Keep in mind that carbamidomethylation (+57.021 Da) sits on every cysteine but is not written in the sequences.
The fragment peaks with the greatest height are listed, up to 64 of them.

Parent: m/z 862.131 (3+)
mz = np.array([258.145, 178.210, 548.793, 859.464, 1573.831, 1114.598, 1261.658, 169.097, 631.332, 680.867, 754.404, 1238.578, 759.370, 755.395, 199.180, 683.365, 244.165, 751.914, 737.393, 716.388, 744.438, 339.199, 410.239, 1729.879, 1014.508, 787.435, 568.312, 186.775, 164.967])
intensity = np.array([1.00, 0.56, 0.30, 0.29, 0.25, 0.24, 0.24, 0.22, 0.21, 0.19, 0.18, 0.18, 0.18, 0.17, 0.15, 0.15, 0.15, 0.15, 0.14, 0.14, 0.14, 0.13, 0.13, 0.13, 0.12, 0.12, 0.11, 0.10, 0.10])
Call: VK(gg)AFLADPSAFVAAAPVAAATTAAPAA (90%)
PTMs: a diglycine remnant of ubiquitin on K2; Elemental formula: C118H186N30O35; Calculated monoisotopic mass: 2583.3697 Da; Matched intensity: 58%; Protein: Large ribosomal subunit protein uL10 (RPLP0, P05388); Residues: 265-291; Neutral mass: 2583.371 Da; Stretches of unproven order: V1-A6, P8-A10, P16-A24, P25-A27
Annotated peaks: [(169.097, "int(AP)"), (258.145, "y3"), (410.239, "int(PVAAA)"), (548.793, "b10-H2O^2"), (631.332, "b11^2"), (680.867, "b12^2"), (716.388, "b13^2"), (744.438, "b6"), (751.914, "b14^2"), (787.435, "b15^2"), (859.464, "b7"), (1114.598, "b10"), (1261.658, "b11"), (1573.831, "b15")]

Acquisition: This sample is of Homo sapiens origin. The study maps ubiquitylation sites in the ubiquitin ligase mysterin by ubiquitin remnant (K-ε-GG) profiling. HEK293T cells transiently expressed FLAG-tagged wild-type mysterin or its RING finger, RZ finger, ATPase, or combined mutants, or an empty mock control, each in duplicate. enzyme=trypsin. Spectra from Orbitrap Fusion Lumos, fragmentation method HCD.